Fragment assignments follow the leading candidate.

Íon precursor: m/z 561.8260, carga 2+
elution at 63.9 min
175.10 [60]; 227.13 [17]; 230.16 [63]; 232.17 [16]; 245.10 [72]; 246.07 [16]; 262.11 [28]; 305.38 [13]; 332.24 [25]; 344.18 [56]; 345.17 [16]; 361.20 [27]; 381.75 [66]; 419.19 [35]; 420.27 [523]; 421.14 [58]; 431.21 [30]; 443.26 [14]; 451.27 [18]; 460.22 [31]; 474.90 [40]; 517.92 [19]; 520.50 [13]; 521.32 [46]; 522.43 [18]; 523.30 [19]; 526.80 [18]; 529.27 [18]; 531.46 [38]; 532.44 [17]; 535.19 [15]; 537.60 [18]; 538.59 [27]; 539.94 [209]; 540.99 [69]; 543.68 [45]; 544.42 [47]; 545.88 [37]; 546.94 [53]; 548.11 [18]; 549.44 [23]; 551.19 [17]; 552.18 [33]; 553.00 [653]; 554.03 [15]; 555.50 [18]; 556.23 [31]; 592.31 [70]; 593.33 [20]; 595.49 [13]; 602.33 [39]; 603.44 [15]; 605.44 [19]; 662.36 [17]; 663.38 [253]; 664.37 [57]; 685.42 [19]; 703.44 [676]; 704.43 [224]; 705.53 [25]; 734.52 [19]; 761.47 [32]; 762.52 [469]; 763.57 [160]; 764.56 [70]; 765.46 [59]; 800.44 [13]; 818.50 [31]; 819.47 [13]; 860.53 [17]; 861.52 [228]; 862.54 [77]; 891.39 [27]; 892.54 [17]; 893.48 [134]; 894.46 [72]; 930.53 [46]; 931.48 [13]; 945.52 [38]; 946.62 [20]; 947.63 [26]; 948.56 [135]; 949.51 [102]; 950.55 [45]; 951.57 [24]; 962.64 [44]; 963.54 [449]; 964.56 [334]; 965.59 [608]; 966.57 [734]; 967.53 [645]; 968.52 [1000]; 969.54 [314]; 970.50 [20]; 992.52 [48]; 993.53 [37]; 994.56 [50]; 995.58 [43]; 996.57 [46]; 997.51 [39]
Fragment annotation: 175.10 [y1 +R]; 262.11 [y2 +S]; 361.20 [y3 +V]; 460.22 [y4 +V]; 602.33 [y6 +AA]; 703.44 [y7 +T]; 420.27 [b1 +(tmtpro)-D]; 521.32 [b2 +T]; 592.31 [b3 +A]; 663.38 [b4 +A]; 762.52 [b5 +V]; 861.52 [b6 +V]; 948.56 [b7 +S]; 245.10 [y2-NH3]; 344.18 [y3-NH3]; 930.53 [b7-H2O]; 553.00 [p-H2O++]; 421.14 [b1 13C]; 522.43 [b2 13C]; 593.33 [b3 13C]; 603.44 [y6 13C]; 664.37 [b4 13C]; 704.43 [y7 13C]; 763.57 [b5 13C]; 862.54 [b6 13C]; 931.48 [b7-H2O 13C]; 949.51 [b7 13C]
ID: (tmtpro)-DTAAVVSR, probability 99%
Modifications: a TMTpro tag on the N-terminus
Calculated mass: 1121.6365 Da
Explained intensity: 40%
Protein match: Rab11 family-interacting protein 1 (RAB11FIP1, Q6WKZ4)
Position in protein: 490-497
Measured neutral mass: 1121.637 Da
Residues the ladder does not order: none

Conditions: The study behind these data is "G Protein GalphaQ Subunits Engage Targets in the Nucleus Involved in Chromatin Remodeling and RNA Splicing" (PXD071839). Taxon: Homo sapiens. Recorded for this sample: strain: HEK293A; material: cells; extract: streptavidin pulldown of biotinylated proteins; multiplexed conditions: Galphaq(Q209L)-TurboID, Galphaq(wild type)-TurboID, TurboID-CaaX control. The peptides come from proteins digested with trypsin. Instrument: Orbitrap Fusion; fragmentation: CID. Low-resolution MS/MS; allow 0.5 m/z on fragment masses.